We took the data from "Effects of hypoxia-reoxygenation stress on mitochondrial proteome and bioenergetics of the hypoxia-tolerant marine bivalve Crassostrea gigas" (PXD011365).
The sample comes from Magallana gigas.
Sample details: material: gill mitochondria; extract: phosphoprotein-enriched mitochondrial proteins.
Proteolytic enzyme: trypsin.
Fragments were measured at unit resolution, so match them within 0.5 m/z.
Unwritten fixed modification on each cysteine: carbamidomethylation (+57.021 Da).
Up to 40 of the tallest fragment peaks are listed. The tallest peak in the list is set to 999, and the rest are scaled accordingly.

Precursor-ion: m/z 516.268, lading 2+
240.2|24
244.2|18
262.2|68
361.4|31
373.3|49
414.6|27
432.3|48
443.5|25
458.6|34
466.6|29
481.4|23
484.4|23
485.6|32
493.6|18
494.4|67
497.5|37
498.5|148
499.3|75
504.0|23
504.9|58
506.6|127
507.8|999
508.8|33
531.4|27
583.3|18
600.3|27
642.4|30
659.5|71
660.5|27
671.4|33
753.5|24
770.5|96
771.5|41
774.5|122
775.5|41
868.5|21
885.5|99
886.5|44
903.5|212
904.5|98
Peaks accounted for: y2 (262.2); y3 (361.4); y4 (432.3); y5 (531.4); y6 (659.5); y7 (774.5); y8 (903.5); b3 (373.3); b5 (600.3); b6 (671.4); b7 (770.5); b8 (885.5); y2-H2O (244.2); y6-NH3 (642.4); b2-H2O (240.2); b5-NH3 (583.3); b7-NH3 (753.5); b8-NH3 (868.5); y6 isotope (660.5); b7 isotope (771.5); y7 isotope (775.5); y8 isotope (904.5)
Peptide call: KEDQVAVDK, high
Modifications: none
Calculated monoisotopic mass: 1030.5295 Da
Cleavages seen: 8 of 8
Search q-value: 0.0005
Neutral mass: 1030.521 Da
Residues the ladder does not order: none